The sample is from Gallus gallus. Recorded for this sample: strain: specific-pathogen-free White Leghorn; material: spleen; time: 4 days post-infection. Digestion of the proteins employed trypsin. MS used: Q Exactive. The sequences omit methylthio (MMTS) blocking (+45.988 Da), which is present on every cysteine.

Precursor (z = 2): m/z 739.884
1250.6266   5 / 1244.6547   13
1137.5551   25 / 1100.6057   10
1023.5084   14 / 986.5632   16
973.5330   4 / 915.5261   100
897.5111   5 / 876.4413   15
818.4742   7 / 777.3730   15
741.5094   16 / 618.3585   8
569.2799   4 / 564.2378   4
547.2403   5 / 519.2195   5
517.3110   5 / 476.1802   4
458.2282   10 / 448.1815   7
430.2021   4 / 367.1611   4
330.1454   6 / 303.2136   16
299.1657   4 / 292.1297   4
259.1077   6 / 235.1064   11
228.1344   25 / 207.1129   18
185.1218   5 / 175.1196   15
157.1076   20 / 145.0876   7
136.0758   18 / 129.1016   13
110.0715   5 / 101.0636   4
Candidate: AYGSNAPSLTSAALR, 99%
PTMs: none
Calculated mass: 1477.7525 Da
Intensity explained: 54%
Species: Gallus gallus
Cleavage: one end was not made by the enzyme
Order not fixed by the main ion series: A1-Y2, S8-L9, S11-L14
What each peak is: 915.53 -> y(9), 157.11 -> y(1)-H2O, 136.08 -> imm Y, 207.11 -> a(2), 986.56 -> y(10), 175.12 -> y(1), 1244.65 -> y(13), 235.11 -> b(2), 1100.61 -> y(11), 618.36 -> y(6), 818.47 -> y(8), 897.51 -> y(9)-H2O, 517.31 -> y(5), 476.18 -> b(5)-NH3, 564.24 -> b(6), 292.13 -> b(3)